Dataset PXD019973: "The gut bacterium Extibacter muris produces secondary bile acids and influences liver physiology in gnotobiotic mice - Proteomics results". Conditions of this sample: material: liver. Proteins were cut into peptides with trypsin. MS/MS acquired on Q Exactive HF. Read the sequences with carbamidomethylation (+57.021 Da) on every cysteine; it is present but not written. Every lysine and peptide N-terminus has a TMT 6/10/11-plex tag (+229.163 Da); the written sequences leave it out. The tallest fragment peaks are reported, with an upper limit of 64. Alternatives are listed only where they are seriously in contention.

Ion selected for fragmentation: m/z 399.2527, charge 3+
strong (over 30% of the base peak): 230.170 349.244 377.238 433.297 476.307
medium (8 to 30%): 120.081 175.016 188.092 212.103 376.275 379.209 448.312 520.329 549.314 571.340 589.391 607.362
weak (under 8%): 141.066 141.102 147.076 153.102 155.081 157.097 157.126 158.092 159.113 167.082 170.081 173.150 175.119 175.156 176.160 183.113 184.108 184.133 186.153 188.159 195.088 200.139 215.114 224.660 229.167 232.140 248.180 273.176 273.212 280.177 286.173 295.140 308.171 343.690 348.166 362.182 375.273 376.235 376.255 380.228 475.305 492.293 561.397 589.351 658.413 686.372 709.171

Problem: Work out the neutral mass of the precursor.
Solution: 1194.736 Da, found by subtracting 1.00728 from the m/z and multiplying the difference by 3.

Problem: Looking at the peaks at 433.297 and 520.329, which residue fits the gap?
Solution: The spacing of 87.032 matches serine (S), whose residue mass is 87.032.

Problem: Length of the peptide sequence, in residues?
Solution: Length: 7 residues.

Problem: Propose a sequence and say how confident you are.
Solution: FVLSSGK
Confidence: confident

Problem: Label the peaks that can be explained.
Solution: Imm-F 120.081, cleaved tag 230.170, a1 349.244, y1 376.275, b1 377.238, y2 433.297, a2 448.312, b2 476.307, y3 520.329, a3 561.397, y4-H2O 589.351, b3 589.391, y4 607.362, b4-H2O 658.413

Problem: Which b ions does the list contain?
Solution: b1, b2 and b3.

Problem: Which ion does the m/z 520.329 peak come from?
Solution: Ion y3 is the peak at m/z 520.329: the last 3 residues (SGK), charge 1+.

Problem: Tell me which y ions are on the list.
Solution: y1, y2, y3 and y4.